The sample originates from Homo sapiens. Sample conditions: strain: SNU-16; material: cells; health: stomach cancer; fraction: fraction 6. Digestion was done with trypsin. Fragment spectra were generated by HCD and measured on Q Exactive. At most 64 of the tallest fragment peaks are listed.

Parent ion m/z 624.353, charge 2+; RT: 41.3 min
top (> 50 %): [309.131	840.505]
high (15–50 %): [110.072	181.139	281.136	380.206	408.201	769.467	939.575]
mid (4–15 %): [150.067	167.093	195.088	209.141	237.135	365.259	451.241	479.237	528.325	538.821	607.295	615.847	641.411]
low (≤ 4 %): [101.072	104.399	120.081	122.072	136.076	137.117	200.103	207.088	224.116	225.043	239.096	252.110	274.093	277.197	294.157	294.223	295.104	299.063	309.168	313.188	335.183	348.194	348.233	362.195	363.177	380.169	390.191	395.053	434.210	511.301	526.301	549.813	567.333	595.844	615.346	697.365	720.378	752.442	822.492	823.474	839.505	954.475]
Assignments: 101.07 immonium Q | 110.07 immonium H | 136.08 immonium Y | 167.09 internal-GH-CO | 181.14 y1 | 195.09 internal-GH | 200.10 internal-AQ | 209.14 internal-HV-CO | 237.14 internal-HV | 252.11 internal-GGH | 277.20 y2-NH3 | 281.14 a4 | 294.16 internal-GHV | 294.22 y2 | 309.13 b4 | 313.19 internal-AQI | 348.19 internal-IYA | 348.23 y3-NH3 | 365.26 y3 | 380.21 a5 | 390.19 b5-H2O | 408.20 b5 | 451.24 a6 | 479.24 b6 | 511.30 y4-NH3 | 528.33 y4 | 538.82 y9²⁺ | 567.33 y10²⁺ | 595.84 y11²⁺ | 607.30 b7 | 615.35 precursor-H2O²⁺ | 641.41 y5 | 720.38 b8 | 752.44 y6-NH3 | 769.47 y6 | 823.47 y7-NH3 | 840.51 y7 | 939.58 y8 | 954.48 b10
Top hit: GGGHVAQIYAIR(+6.02), very high, 99%
PTMs: a heavy SILAC label on R12; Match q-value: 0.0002; Species: Homo sapiens; Neutral mass: 1246.691 Da; Stretches of unproven order: none